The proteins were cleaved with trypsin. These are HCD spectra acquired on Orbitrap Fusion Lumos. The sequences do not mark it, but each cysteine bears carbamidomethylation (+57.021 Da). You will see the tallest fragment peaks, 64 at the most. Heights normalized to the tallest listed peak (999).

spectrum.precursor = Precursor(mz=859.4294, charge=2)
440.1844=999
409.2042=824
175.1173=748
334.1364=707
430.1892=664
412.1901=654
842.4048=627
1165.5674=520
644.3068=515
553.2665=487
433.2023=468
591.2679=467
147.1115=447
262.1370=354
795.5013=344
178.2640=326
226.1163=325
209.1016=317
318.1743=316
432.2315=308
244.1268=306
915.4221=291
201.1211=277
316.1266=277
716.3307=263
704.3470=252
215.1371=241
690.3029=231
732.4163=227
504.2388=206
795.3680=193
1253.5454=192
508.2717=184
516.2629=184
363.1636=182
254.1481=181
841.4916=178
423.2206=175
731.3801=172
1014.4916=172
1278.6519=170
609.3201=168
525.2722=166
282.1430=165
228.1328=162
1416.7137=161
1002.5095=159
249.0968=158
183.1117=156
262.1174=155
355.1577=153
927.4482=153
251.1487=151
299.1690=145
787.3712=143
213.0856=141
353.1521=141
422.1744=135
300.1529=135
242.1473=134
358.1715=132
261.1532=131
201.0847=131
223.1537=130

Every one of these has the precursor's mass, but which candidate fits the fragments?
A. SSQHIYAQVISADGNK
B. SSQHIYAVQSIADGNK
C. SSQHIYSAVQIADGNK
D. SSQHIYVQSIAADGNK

Final answer: A, SSQHIYAQVISADGNK.

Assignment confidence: 0.99
Peak identities: 147.1115: y1; 244.1268: y2-NH3; 261.1532: y2; 299.1690: int AQV; 318.1743: y3; 353.1521: int SQH; 363.1636: int YAQ; 412.1901: a4; 422.1744: b4-H2O; 433.2023: y4; 440.1844: b4; 504.2388: y5; 525.2722: a5; 553.2665: b5; 591.2679: y6; 704.3470: y7; 716.3307: b6; 787.3712: b7; 915.4221: b8; 1002.5095: y10; 1014.4916: b9; 1165.5674: y11; 1278.6519: y12